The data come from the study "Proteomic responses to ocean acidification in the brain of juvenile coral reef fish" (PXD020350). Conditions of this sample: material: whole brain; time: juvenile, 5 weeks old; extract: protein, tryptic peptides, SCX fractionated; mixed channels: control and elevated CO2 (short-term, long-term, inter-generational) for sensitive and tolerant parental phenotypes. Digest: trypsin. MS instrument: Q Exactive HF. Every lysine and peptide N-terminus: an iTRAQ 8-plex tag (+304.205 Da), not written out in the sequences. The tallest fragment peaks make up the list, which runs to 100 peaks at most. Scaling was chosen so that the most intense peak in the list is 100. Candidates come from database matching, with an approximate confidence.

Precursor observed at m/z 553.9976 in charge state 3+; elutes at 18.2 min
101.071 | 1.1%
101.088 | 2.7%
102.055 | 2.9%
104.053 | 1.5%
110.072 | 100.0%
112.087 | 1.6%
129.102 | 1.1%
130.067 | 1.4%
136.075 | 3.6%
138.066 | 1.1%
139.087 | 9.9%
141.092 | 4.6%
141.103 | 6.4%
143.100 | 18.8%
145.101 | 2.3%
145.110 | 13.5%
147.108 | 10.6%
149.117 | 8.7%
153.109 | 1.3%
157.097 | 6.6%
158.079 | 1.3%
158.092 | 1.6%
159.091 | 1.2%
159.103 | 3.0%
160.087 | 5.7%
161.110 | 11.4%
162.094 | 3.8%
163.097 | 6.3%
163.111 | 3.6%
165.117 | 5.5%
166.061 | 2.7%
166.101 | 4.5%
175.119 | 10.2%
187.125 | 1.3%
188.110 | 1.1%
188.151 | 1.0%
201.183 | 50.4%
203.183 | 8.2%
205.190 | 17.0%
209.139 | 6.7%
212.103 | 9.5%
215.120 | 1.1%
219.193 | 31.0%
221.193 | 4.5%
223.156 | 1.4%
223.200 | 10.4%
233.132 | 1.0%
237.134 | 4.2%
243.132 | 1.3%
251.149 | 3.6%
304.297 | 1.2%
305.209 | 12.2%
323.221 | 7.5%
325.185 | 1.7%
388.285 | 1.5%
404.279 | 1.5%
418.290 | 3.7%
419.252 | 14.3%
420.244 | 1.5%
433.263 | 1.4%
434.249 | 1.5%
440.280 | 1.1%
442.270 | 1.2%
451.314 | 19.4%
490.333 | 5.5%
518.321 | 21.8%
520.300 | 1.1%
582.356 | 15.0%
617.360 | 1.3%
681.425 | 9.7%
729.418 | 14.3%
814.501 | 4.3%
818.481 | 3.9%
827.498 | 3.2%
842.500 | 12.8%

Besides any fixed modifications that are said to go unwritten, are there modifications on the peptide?
No modifications to list.

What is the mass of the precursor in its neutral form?
Computed: 1658.971 Da. Method: (m/z − 1.00728) × 3.

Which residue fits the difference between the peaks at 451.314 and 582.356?
The spacing of 131.042 matches methionine (M), whose residue mass is 131.040.

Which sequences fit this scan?
NVPNLHVMK
Confidence: firm

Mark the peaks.
451.314 y1; 582.356 y2; 681.425 y3; 818.481 y4; 419.252 b1; 518.321 b2; 729.418 b4; 842.500 b5; 490.333 a2; 814.501 a5; 325.185 PNL internal; 104.053 imm. M; 110.072 imm. H; 305.209 whole tag